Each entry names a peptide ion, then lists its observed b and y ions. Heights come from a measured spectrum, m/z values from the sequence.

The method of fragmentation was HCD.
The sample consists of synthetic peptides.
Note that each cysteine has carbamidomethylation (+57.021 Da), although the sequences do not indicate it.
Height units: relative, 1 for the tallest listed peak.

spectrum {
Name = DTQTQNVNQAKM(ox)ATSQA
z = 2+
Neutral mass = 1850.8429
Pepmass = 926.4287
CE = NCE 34
m/z,intensidad,asignación
217.08,0.43,b2
218.11,0.78,y2
305.15,0.62,y3
345.14,0.59,b3
406.19,0.21,y4
446.19,1.00,b4
477.23,0.12,y5
574.25,0.26,b5
624.27,0.16,y6
688.29,0.26,b6
723.84,0.05,b13²⁺
752.36,0.74,y7
774.36,0.07,b14²⁺
787.36,0.78,b7
823.40,0.47,y8
901.40,0.07,b8
951.46,0.16,y9
1029.46,0.19,b9
1065.50,0.59,y10
1100.50,0.19,b10
1164.57,0.12,y11
1278.61,0.17,y12
1375.63,0.03,b12
}

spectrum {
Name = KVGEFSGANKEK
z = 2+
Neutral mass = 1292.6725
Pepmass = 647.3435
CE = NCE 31
m/z,intensidad,asignación
147.11,0.25,y1
228.17,0.14,b2
276.16,0.24,y2
404.25,0.08,y3
414.23,0.09,b4
533.76,0.20,y10²⁺
574.29,0.29,b11²⁺
583.30,0.33,y11²⁺
646.35,0.11,y6
705.36,0.08,b7
733.38,0.23,y7
880.45,0.32,y8
1018.53,0.18,b10
1066.52,1.00,y10
1147.57,0.09,b11
1165.58,0.42,y11
}

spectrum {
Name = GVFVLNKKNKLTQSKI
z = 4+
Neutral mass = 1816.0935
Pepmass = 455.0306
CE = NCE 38
m/z,intensidad,asignación
132.10,0.47,y1
157.10,1.00,b2
260.20,0.72,y2
304.17,0.17,b3
347.23,0.66,y3
434.60,0.08,y11³⁺
472.30,0.24,y12³⁺
475.29,0.20,y4
505.32,0.18,y13³⁺
530.33,0.13,y9²⁺
554.34,0.07,y14³⁺
576.34,0.68,y5
587.36,0.04,y15³⁺
594.38,0.36,y10²⁺
651.40,0.84,y11²⁺
689.42,0.26,y6
707.94,0.67,y12²⁺
757.47,0.14,y13²⁺
817.51,0.13,y7
931.56,0.25,y8
1059.65,0.26,y9
1187.75,0.05,y10
1301.79,0.03,y11
}

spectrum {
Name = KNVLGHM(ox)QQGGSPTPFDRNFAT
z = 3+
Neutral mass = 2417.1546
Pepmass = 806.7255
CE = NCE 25
m/z,intensidad,asignación
120.07,0.11,y1
191.10,0.04,y2
243.15,0.06,b2
342.21,0.11,b3
398.71,0.04,b7²⁺
455.30,0.14,b4
462.74,0.10,b8²⁺
484.24,0.37,y8²⁺
512.32,0.03,b5
526.77,0.31,b9²⁺
555.28,0.19,b10²⁺
583.29,0.41,y10²⁺
583.79,0.43,b11²⁺
608.32,0.09,y5
626.80,0.10,y11²⁺
627.31,0.96,b12²⁺
649.38,0.16,b6
675.83,0.07,b13²⁺
723.34,0.06,y6
726.36,0.43,b14²⁺
796.41,0.06,b7
848.42,0.07,b16²⁺
870.41,0.09,y7
885.40,0.07,y16²⁺
924.47,0.06,b8
953.93,0.06,y17²⁺
967.46,1.00,y8
982.44,0.19,y18²⁺
1038.98,0.10,y19²⁺
1068.51,0.11,y9
1088.52,0.10,y20²⁺
1114.54,0.10,b20²⁺
1145.54,0.21,y21²⁺
1150.06,0.06,b21²⁺
1165.56,0.56,y10
1166.57,0.23,b11
1253.61,0.16,b12
1309.62,0.07,y12
1366.64,0.10,y13
}